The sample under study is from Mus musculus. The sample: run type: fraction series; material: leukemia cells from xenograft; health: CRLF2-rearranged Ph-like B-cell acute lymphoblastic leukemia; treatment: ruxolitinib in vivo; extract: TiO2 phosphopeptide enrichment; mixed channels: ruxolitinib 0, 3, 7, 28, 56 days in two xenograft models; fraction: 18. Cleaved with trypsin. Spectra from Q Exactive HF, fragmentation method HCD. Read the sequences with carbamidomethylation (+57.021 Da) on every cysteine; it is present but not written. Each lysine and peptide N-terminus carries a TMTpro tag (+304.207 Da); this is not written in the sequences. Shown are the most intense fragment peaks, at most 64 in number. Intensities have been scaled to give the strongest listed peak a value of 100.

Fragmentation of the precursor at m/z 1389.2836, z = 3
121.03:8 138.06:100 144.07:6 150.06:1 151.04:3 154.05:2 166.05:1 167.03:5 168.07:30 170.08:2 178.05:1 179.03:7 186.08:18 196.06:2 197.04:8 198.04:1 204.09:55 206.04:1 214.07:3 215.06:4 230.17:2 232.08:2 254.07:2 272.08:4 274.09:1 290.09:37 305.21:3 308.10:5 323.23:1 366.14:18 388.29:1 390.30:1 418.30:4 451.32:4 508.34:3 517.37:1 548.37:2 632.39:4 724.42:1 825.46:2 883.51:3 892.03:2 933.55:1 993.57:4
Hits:
#1 IVDVNLTSEGK carrying about 2383 Da of N-glycan of unsettled composition [90%]
Observed mass: 4164.829 Da
Peaks accounted for:
121.03 8 none
138.06 100 ox HexNAc fragment
144.07 6 ox HexNAc fragment
150.06 1 none
151.04 3 none
154.05 2 none
166.05 1 none
167.03 5 none
168.07 30 ox HexNAc-2H2O
170.08 2 none
178.05 1 none
179.03 7 none
186.08 18 ox HexNAc-H2O
196.06 2 none
197.04 8 none
198.04 1 none
204.09 55 ox HexNAc
206.04 1 none
214.07 3 none
215.06 4 none
230.17 2 none
232.08 2 none
254.07 2 none
272.08 4 none
274.09 1 none
290.09 37 ox NeuGc-H2O
305.21 3 intact tag
308.10 5 ox NeuGc
323.23 1 none
366.14 18 ox HexHexNAc
388.29 1 none
390.30 1 a1
418.30 4 b1
451.32 4 y1
508.34 3 y2
517.37 1 b2
548.37 2 none
632.39 4 b3
724.42 1 y4
825.46 2 y5
883.51 3 none
892.03 2 Y0++
933.55 1 none
993.57 4 Y1++